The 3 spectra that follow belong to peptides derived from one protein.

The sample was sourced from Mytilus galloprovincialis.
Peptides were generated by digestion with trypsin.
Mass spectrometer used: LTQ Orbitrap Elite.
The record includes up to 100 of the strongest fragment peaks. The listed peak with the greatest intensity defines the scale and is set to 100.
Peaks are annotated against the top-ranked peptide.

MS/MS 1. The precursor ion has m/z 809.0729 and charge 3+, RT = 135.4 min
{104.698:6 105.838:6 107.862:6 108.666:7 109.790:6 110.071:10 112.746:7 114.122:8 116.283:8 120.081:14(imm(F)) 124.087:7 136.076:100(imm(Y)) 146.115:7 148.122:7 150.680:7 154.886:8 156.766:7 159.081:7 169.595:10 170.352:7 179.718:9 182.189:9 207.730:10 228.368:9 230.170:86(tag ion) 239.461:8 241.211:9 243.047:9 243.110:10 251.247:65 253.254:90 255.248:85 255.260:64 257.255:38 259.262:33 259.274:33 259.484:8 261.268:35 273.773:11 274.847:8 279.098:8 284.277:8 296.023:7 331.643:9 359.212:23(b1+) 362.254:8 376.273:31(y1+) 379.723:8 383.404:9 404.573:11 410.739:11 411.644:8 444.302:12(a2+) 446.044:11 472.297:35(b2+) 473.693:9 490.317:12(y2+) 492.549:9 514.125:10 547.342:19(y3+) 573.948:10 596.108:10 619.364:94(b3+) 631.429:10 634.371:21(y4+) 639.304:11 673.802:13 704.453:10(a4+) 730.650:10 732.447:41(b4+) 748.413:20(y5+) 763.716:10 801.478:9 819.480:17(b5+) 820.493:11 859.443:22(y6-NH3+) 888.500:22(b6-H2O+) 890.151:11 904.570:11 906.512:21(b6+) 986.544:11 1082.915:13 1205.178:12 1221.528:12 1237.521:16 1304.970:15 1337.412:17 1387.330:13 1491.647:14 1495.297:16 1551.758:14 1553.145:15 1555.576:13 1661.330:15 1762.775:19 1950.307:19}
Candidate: [+229.1629]-ELFISSYDSDYQNSGNK[+229.1629]
Reliability: probable, 90%

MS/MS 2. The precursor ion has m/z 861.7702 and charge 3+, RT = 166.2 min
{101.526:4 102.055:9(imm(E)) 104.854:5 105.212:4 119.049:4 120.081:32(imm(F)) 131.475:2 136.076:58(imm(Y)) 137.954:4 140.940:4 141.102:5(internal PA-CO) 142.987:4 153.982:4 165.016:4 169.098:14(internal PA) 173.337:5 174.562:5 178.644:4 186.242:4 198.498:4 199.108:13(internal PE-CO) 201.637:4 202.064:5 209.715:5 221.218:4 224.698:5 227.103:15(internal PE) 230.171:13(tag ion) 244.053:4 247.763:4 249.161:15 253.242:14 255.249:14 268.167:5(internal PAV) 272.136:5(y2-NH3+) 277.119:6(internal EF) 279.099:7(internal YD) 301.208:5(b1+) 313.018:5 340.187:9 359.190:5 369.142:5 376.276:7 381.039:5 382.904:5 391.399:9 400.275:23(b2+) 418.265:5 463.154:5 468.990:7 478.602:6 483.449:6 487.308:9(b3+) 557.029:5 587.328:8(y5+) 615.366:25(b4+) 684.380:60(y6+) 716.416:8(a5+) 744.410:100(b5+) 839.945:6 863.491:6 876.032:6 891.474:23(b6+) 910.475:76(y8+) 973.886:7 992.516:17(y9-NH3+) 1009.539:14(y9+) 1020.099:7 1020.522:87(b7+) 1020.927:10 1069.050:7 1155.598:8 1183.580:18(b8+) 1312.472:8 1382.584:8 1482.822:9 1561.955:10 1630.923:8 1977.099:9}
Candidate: [+229.1629]-AVSQEFEYIYDVPEPAVQNR
Reliability: confident, 99%

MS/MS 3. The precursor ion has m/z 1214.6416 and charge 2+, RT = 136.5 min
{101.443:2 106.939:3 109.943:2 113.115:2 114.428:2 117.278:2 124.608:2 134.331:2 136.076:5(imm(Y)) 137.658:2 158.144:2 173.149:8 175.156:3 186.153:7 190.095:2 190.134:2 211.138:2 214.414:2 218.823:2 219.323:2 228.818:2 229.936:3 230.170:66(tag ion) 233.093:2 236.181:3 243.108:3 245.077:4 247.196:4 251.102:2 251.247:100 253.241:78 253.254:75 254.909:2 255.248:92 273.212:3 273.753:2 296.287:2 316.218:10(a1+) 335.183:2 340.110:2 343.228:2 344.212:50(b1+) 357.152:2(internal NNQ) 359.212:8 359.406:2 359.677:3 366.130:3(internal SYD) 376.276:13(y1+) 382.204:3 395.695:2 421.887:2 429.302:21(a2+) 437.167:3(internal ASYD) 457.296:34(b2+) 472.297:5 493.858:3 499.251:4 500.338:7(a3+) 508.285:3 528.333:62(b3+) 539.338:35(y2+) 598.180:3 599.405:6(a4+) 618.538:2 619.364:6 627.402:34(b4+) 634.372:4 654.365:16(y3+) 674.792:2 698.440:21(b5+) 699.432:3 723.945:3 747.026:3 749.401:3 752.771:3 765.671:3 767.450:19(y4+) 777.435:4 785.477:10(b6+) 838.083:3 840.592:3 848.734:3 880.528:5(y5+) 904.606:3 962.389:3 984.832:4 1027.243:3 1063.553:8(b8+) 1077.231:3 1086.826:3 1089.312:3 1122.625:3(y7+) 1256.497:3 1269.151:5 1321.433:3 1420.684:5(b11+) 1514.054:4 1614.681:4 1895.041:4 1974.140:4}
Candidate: [+229.1629]-NIAVASYDENNQILDYK[+229.1629]
Reliability: confident, 99%

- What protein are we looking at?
  Hemicentin (MGAL_10B080493, A0A8B6D6P0).